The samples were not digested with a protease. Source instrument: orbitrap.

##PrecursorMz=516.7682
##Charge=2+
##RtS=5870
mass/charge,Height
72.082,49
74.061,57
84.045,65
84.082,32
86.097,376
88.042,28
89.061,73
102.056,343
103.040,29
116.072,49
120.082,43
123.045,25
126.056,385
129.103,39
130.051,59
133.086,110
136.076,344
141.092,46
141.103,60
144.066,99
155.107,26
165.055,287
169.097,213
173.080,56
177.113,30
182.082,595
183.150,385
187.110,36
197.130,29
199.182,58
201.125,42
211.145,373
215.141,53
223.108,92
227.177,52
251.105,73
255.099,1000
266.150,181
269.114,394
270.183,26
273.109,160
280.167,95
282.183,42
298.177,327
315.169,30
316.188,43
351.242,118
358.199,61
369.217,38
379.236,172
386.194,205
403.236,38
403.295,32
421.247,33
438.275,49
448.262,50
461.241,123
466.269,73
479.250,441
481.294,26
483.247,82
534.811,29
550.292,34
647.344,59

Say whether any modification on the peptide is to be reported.
Yes, it has acetylation on the N-terminus.

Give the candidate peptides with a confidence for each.
1. [+42.0106]-TELPAPLSY: 99%

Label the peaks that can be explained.
182.082  y1
269.114  y2
479.250  y4
550.292  y5
647.344  y6
144.066  b1
273.109  b2
386.194  b3
483.247  b4
251.105  y2-H2O
461.241  y4-H2O
255.099  b2-H2O
116.072  a1
358.199  a3
141.103  internal-PA-CO
169.097  internal-PA
183.150  internal-LP-CO
201.125  internal-LS
211.145  internal-LP
266.150  internal-PAP
280.167  internal-PLS-H2O
282.183  internal-LPA
298.177  internal-PLS
369.217  internal-APLS
379.236  internal-LPAP
466.269  internal-PAPLS
74.061  Imm-T
84.045  Imm-E-H2O
86.097  Imm-L/I
102.056  Imm-E
136.076  Imm-Y

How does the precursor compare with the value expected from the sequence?
The m/z should be 516.7660 in theory, so the error is +4.2 ppm.

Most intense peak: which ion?
m/z 255.099 is labelled b2-H2O, which refers to the first 2 residues (TE), charge 1+ after loss of water.